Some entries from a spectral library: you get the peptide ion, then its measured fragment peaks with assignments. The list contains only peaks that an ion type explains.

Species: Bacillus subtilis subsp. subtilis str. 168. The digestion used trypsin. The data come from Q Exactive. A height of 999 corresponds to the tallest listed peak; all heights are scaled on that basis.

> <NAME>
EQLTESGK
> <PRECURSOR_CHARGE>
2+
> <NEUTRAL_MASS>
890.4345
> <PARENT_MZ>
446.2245
745.371;84 "y7-NH3"
634.341;653 "y6"
616.332;69 "y6-H2O"
521.257;799 "y5"
503.246;93 "y5-H2O"
454.230;52 "b4-H2O"
420.209;380 "y4"
402.199;223 "y4-H2O"
353.181;65 "b3-H2O"
291.166;999 "y3"
273.156;61 "y3-H2O"
258.109;102 "b2"
241.082;83 "b2-NH3"
240.098;749 "b2-H2O"
204.135;357 "y2"
186.124;139 "y2-H2O"
147.113;332 "y1"
130.087;90 "y1-NH3"
129.102;362 "y1-H2O"
102.055;244 "a1"
Conf.: 0.99

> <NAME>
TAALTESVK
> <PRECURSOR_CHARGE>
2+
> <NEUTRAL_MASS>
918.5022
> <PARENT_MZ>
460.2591
818.453;42 "y8"
747.424;300 "y7"
676.388;98 "y6"
563.302;127 "y5"
462.255;31 "y4"
333.211;88 "y3"
244.129;163 "b3"
185.127;28 "internal-AL"
173.092;507 "b2"
157.134;57 "internal-AL-CO"
147.113;66 "y1"
145.097;999 "a2"
129.102;26 "y1-H2O"
Conf.: 0.99